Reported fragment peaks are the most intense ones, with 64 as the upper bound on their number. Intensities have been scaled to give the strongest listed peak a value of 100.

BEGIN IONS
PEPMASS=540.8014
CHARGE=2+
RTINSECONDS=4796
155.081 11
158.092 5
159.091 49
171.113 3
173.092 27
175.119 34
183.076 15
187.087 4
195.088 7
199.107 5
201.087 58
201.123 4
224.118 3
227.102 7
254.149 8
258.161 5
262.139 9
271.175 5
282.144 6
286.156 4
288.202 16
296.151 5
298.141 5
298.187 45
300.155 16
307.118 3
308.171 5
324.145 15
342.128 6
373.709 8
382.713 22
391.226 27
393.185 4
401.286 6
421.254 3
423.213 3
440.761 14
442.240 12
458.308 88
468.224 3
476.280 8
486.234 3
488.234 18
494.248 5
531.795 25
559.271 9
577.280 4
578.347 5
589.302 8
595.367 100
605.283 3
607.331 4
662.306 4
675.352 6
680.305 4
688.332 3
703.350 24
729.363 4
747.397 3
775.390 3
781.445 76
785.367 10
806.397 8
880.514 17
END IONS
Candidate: EAVWHGLIR
ID confidence: 0.99
Also possible: none
Modified residues: none | Formula: C50H77N15O12 | Share of listed intensity explained: 78% | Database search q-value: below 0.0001 | Taxon: Ruegeria pomeroyi | Measured neutral mass: 1079.588 Da | Order not fixed by the main ion series: none
Peak assignments:
158.092 → y1-NH3
159.091 → imm. W
171.113 → AV internal
173.092 → a2
175.119 → y1
183.076 → b2-H2O
195.088 → HG internal
201.087 → b2
258.161 → VW-CO internal
271.175 → y2-NH3
282.144 → b3-H2O
286.156 → VW internal
288.202 → y2
296.151 → WH-CO internal
298.187 → y5^2
300.155 → b3
308.171 → HGL internal
324.145 → WH internal
382.713 → y6-NH3^2
391.226 → y6^2
401.286 → y3
421.254 → HGLI internal
423.213 → VWH internal
440.761 → y7^2
458.308 → y4
468.224 → b4-H2O
476.280 → y8^2
486.234 → b4
494.248 → AVWH internal
531.795 → p-H2O^2
595.367 → y5
605.283 → b5-H2O
662.306 → b6-H2O
775.390 → b7-H2O
781.445 → y6
880.514 → y7

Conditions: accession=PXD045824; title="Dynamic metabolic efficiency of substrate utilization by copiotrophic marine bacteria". Species in the dataset: Alteromonas macleodii and Ruegeria pomeroyi DSS-3. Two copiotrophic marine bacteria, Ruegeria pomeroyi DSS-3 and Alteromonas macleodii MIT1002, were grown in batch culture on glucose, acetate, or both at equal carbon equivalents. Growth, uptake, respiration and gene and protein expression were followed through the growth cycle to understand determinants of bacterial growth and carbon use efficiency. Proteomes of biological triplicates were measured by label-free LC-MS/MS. Sample details: strain: DSS-3; material: cells; medium: acetate. Digestion enzyme: trypsin. For these measurements the instrument was Orbitrap Fusion.